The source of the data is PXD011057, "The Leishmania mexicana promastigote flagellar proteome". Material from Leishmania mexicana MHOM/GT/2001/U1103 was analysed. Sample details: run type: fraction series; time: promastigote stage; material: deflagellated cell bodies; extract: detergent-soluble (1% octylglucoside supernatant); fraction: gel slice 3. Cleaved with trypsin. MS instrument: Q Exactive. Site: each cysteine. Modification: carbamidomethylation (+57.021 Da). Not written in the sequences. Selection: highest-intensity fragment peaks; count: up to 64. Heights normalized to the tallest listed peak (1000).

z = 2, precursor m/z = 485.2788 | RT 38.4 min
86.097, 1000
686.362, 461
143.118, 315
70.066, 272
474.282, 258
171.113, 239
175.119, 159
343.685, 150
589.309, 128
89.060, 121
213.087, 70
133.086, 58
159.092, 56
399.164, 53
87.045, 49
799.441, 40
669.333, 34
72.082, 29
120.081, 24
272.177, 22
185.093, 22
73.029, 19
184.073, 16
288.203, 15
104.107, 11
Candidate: GLLPDWLR
Match probability: 99%
Chemical formula: C46H72N12O11 | Explained intensity: 90% | Cleavages seen: 6 of 7 | Protein match: Heat shock protein (LMXM_32_2390, E9B478) | Protein positions: 296-303 | Precursor neutral mass: 968.543 Da
Assigned peaks: {"175.119": "y1+", "288.203": "y2+", "474.282": "y3+", "589.309": "y4+", "686.362": "y5+", "343.685": "y5++", "799.441": "y6+", "171.113": "b2+", "669.333": "y5-NH3+", "143.118": "a2+", "185.093": "int PD-CO", "213.087": "int PD", "399.164": "int PDW", "70.066": "immonium P", "86.097": "immonium L/I", "159.092": "immonium W"}